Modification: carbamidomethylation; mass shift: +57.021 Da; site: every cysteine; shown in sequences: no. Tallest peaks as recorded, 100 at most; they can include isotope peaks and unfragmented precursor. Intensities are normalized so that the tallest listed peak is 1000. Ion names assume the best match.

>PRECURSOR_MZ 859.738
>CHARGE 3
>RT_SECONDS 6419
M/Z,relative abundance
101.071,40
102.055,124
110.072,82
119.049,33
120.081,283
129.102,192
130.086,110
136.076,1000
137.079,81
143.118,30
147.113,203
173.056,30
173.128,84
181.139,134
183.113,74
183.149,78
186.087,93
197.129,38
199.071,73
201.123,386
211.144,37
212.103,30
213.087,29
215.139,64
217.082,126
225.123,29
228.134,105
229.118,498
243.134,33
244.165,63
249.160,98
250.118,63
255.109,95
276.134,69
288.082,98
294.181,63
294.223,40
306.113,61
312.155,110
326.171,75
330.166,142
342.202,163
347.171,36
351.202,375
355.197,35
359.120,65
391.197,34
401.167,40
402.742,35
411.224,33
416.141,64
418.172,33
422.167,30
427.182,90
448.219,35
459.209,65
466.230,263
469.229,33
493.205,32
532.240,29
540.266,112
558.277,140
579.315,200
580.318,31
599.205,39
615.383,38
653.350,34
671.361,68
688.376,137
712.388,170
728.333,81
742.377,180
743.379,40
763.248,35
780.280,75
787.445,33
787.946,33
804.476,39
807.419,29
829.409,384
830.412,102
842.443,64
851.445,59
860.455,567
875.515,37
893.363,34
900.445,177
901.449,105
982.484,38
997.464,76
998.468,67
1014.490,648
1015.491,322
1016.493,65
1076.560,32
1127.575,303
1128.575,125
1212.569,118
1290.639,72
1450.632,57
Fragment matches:
* 147.113 = y1
* 294.181 = y2
* 351.202 = y3
* 466.230 = y4
* 579.315 = y5
* 742.377 = y6
* 829.409 = y7
* 900.445 = y8
* 1014.490 = y9
* 1127.575 = y10
* 1290.639 = y11
* 229.118 = b2
* 342.202 = b3
* 558.277 = b5
* 671.361 = b6
* 1450.632 = b14
* 129.102 = y1-H2O
* 130.086 = y1-NH3
* 448.219 = y4-H2O
* 997.464 = y9-NH3
* 411.224 = b4-H2O
* 540.266 = b5-H2O
* 653.350 = b6-H2O
* 201.123 = a2
* 173.056 = N[+0.9840]G internal
* 186.087 = NA internal
* 199.071 = SE-H2O internal
* 215.139 = EL-CO internal
* 217.082 = SE internal
* 225.123 = EL-H2O internal
* 228.134 = IN internal
* 243.134 = EL internal
* 288.082 = N[+0.9840]GD internal
* 312.155 = ELS-H2O internal
* 330.166 = ELS internal
* 359.120 = N[+0.9840]GDA internal
* 391.197 = NYI internal
* 401.167 = IN[+0.9840]GD internal
* 422.167 = GSNY internal
* 459.209 = ELSE internal
* 102.055 = imm E
* 120.081 = imm F
* 136.076 = imm Y
* 137.079 = imm Y M+1
* 580.318 = y5 M+1
* 743.379 = y6 M+1
* 830.412 = y7 M+1
* 901.449 = y8 M+1
* 998.468 = y9-NH3 M+1
* 1015.491 = y9 M+1
* 1016.493 = y9 M+2
* 1128.575 = y10 M+1
Possible identities:
1. VELSEIN[+0.9840]GDAGSNYINASYIDGFK (probable)
Mods: deamidation on N7
Calculated mass: 2576.1918 Da
Intensity explained: 71%
Source protein: Receptor-type tyrosine-protein phosphatase C (PTPRC, P08575)
Location: 694-717
Protein's organism: Homo sapiens
Observed mass: 2576.192 Da
Stretches of unproven order: V1-E2, S4-E5, N7-N13

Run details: This sample is of Homo sapiens origin. SILAC-labelled resting and IL-2-stimulated (5 min) T lymphocytes were mixed, nuclei isolated, proteins digested, phosphopeptides enriched with TiO2 beads and fractionated; LC-MS/MS on a Q Exactive. Proteolytic enzyme: trypsin. These are HCD spectra.